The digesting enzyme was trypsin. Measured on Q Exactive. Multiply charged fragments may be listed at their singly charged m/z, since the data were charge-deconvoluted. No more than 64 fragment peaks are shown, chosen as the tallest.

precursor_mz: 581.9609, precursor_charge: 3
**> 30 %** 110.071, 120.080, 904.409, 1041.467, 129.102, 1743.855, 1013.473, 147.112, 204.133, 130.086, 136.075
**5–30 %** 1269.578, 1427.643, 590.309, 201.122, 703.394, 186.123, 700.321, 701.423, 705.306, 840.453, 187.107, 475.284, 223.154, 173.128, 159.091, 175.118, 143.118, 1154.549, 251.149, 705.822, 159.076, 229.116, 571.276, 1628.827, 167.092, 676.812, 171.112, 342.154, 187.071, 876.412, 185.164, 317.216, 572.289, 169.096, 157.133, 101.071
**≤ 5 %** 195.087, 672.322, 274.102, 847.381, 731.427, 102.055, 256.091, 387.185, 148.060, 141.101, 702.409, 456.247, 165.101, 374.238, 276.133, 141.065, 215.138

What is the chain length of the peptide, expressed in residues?
Length: 16 residues.

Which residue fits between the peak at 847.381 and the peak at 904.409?
The difference is 57.028, which corresponds to glycine (G), residue mass 57.021.

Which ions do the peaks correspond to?
- 147.11: y1 +K
- 204.13: y2 +G
- 317.22: y3 +L
- 374.24: y4 +G
- 475.28: y5 +T
- 590.31: y6 +D
- 703.39: y7 +I
- 840.45: y8 +H
- 1628.83: y15
- 229.12: b2 +DL
- 571.28: b5 +ARD
- 700.32: b6 +E
- 847.38: b7 +F
- 904.41: b8 +G
- 1041.47: b9 +H
- 1154.55: b10 +I
- 1269.58: b11 +D
- 1427.64: b13 +TG
- 129.10: y1-H2O
- 130.09: y1-NH3
- 186.12: y2-H2O
- 187.11: y2-NH3
- 342.15: b6-NH3++
- 676.81: b12-H2O++
- 201.12: a2
- 672.32: a6
- 876.41: a8
- 1013.47: a9
- 1743.86: p
- 141.07: int TG-H2O
- 143.12: int GL-CO
- 159.08: int TG
- 167.09: int GH-CO
- 171.11: int GL
- 195.09: int GH
- 223.15: int HI-CO
- 251.15: int HI
- 256.09: int DTG-H2O
- 274.10: int DTG
- 387.19: int IDTG
- 102.06: immonium E
- 110.07: immonium H
- 120.08: immonium F

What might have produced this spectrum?
DLARDEFGHIDTGLGK (99%)

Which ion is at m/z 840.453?
That peak, m/z 840.453, is y8: the last 8 residues (HIDTGLGK), charge 1+.

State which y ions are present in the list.
y1, y2, y3, y4, y5, y6, y7, y8 and y15.

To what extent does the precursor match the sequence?
Theoretical m/z = 581.9602, thus error = +1.2 ppm.